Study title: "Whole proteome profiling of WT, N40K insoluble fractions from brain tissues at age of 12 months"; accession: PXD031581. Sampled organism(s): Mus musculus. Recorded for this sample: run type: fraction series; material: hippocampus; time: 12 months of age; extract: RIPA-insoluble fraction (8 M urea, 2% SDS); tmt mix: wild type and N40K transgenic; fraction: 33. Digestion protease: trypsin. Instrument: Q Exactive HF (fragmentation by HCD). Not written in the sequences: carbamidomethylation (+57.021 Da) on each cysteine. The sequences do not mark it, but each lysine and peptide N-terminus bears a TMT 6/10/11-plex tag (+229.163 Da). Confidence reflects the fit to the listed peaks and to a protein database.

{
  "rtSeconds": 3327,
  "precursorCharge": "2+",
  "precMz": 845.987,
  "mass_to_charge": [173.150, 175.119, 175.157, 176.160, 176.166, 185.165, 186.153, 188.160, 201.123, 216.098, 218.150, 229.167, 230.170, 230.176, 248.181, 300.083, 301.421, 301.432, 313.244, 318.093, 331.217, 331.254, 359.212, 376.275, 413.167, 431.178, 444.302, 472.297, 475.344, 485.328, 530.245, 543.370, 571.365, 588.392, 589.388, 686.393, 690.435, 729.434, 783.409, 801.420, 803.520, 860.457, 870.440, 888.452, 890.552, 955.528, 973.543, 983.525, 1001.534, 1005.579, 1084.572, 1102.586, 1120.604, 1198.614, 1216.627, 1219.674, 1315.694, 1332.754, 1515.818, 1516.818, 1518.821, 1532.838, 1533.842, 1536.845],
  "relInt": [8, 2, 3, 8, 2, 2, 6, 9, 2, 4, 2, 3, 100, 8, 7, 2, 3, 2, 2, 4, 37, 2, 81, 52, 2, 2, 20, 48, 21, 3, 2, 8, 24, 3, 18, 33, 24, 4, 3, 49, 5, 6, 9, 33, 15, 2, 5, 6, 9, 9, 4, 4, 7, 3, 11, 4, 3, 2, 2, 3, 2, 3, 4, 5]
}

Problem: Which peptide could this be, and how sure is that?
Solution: {"ELVDDSITNVK": 0.99}

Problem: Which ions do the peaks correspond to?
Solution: 230.17 cleaved tag; 359.21 b1; 376.28 y1; 801.42 b5; 472.30 b2; 331.22 a1; 686.39 b4; 888.45 b6; 690.44 y4; 571.37 b3; 475.34 y2; 444.30 a2; 589.39 y3; 890.55 y6; 1216.63 b9; 1005.58 y7; 870.44 b6-H2O; 1001.53 b7; 543.37 a3; 1120.60 y8; 983.53 b7-H2O; 860.46 a6; 803.52 y5; 973.54 a7; 1084.57 b8-H2O; 216.10 int. TN; 1219.67 y9; 1102.59 b8; 318.09 int. DDS; 1315.69 b10; 783.41 b5-H2O; 1198.61 b9-H2O; 1332.75 y10; 300.08 int. DDS-H2O; 431.18 int. DDSI; 201.12 int. SI